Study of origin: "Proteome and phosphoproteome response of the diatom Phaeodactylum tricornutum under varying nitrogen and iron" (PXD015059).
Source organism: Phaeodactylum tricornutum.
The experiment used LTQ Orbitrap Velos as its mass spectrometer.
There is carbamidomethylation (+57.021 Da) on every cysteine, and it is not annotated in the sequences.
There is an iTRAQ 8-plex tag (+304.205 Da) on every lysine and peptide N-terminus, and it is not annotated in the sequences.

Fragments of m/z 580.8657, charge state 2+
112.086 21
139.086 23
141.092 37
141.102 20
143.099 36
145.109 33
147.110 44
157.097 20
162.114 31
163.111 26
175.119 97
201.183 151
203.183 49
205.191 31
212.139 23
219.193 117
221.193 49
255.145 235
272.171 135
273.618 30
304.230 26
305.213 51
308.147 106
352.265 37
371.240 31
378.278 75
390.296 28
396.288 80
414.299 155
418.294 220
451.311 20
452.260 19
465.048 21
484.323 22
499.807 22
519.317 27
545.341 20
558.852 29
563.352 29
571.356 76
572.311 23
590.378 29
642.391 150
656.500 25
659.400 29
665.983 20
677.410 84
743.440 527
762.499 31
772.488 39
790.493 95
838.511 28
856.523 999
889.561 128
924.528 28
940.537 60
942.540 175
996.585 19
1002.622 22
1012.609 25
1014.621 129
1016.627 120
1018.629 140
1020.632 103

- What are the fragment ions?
  imm. R-NH3 (112.09), y1 (175.12), y2-NH3 (255.15), y2 (272.17), cleaved tag (305.21), y3 (371.24), a1 (390.30), b1 (418.29), y4 (484.32), y5 (571.36), b3 (590.38), y6 (642.39), b4-H2O (659.40), b4 (677.41), y7 (743.44), a5 (762.50), b5-H2O (772.49), b5 (790.49), b6 (889.56)

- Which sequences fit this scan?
  LTASLVPR (very strong)

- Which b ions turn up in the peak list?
  b1, b3, b4, b5 and b6.

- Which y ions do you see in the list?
  y1, y2, y3, y4, y5, y6 and y7.